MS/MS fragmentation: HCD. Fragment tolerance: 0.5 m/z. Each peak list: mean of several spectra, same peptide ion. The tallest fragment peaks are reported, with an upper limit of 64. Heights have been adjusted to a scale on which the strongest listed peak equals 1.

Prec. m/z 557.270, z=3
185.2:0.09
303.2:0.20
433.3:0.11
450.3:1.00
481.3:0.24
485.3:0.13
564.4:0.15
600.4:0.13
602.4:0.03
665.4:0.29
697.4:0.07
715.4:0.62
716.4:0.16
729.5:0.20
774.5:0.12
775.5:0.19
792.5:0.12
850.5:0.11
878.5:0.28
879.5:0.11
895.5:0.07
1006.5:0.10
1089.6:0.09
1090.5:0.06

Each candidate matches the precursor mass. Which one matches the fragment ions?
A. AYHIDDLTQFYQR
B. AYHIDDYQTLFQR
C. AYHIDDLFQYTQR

Best fit: B

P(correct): 99%
Peak identities: 303.2 is y2; 433.3 is y3-17; 450.3 is y3; 485.3 is b4; 600.4 is b5; 697.4 is b6-18; 715.4 is b6; 716.4 is b6+i; 774.5 is y6-18; 775.5 is y6-17; 792.5 is y6; 850.5 is a7; 878.5 is b7; 879.5 is b7+i; 1006.5 is b8; 1089.6 is b9-18